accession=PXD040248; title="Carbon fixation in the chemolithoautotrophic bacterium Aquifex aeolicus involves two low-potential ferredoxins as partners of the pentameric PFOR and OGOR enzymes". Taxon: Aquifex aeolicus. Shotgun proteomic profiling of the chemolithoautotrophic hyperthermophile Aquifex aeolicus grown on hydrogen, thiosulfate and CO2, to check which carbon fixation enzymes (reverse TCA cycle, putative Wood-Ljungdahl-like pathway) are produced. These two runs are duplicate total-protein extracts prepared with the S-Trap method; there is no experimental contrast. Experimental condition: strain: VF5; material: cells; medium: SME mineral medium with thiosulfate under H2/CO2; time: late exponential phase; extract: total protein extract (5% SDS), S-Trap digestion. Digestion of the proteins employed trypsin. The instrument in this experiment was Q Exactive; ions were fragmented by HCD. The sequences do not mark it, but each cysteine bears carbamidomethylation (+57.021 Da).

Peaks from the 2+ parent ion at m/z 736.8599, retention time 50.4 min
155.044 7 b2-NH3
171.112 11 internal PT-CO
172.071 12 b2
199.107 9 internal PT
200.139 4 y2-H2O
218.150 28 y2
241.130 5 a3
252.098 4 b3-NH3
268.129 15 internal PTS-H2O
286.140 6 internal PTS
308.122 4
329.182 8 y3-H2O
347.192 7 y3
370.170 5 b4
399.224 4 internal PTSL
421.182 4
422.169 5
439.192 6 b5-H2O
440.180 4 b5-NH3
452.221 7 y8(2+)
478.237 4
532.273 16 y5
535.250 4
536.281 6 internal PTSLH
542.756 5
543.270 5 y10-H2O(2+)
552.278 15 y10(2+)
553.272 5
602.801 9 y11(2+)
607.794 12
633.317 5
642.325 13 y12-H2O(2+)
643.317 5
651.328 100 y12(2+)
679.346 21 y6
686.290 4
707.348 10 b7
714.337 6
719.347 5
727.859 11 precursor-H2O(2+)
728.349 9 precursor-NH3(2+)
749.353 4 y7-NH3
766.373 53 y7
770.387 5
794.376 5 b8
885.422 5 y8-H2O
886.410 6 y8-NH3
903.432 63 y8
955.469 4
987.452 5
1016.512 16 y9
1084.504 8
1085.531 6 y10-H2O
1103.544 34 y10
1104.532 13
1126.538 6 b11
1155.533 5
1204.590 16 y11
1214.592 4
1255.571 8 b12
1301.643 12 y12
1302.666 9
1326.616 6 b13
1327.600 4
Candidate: GNPTSLHSFGQEAK
How sure: 0.99
Formula: C63H97N19O22
Monoisotopic mass: 1471.7056 Da
Explained intensity: 83%
Protein match: cysteine desulfurase (nifS2, O66947)
Species: Aquifex aeolicus
Cleavage: one end was not made by the enzyme